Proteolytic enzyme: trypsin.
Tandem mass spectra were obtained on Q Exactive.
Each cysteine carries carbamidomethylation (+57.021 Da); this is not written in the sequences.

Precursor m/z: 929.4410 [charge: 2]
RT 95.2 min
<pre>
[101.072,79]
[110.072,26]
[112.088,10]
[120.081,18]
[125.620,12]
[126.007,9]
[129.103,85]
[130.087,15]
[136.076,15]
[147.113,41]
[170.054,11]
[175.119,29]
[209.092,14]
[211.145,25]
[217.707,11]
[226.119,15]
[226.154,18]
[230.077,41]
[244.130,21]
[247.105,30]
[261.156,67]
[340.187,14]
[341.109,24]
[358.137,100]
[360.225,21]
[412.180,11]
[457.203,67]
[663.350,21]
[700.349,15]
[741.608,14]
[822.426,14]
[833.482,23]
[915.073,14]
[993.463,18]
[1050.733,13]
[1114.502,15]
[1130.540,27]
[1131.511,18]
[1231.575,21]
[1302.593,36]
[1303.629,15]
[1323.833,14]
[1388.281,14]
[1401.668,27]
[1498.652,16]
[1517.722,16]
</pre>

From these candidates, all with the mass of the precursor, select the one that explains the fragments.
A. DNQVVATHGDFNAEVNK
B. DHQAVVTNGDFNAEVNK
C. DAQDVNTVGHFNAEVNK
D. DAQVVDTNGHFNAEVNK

A

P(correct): 99%
Fragment matches:
| m/z | ion |
|---|---|
| 358.137 | b3 |
| 129.103 | y1-H2O |
| 101.072 | imm. Q |
| 261.156 | y2 |
| 457.203 | b4 |
| 230.077 | b2 |
| 147.113 | y1 |
| 1302.593 | y12 |
| 1401.668 | y13 |
| 1130.540 | y10 |
| 110.072 | imm. H |
| 341.109 | b3-NH3 |
| 360.225 | y3 |
| 244.130 | y2-NH3 |
| 1231.575 | y11 |
| 120.081 | imm. F |
| 993.463 | y9 |
| 1498.652 | b14 |
| 130.087 | y1-NH3 |